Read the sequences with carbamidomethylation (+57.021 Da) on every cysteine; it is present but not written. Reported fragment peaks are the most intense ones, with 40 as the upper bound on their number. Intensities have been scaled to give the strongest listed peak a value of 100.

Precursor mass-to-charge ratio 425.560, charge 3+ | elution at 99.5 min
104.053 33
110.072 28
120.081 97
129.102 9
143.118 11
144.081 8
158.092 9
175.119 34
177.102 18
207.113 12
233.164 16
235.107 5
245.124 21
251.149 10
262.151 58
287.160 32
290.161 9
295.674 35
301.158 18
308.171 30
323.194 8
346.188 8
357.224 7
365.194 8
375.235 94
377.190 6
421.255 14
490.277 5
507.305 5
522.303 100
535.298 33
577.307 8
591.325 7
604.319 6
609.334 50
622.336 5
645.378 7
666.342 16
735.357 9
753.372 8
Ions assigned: immonium M (104.05) | immonium H (110.07) | immonium F (120.08) | a(2) (143.12) | y(1)-NH3 (158.09) | y(1) (175.12) | SF-CO internal (207.11) | SF internal (235.11) | y(2)-NH3 (245.12) | LH internal (251.15) | y(2) (262.15) | b(3)-H2O (290.16) | b(3) (308.17) | y(3)-H2O (357.22) | HLN internal (365.19) | y(3) (375.24) | b(7)(2+) (377.19) | b(4) (421.26) | a(5) (507.31) | y(4) (522.30) | b(5) (535.30) | y(5)-H2O (591.33) | y(5) (609.33) | b(6) (666.34) | b(7)-H2O (735.36) | b(7) (753.37)
Best candidate: GLHLNMSFISR, high
Theoretical neutral mass: 1273.6601 Da
Intensity explained: 80%
Cleavages seen: 8 of 10
Taxon: Mus musculus
Neutral mass: 1273.658 Da

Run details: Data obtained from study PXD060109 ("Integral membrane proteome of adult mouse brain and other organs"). Sample origin: Mus musculus. Recorded for this sample: genotype: wild type; material: spleen; extract: integral membrane fraction (carbonate-extracted); time: adult. The peptides come from proteins digested with trypsin.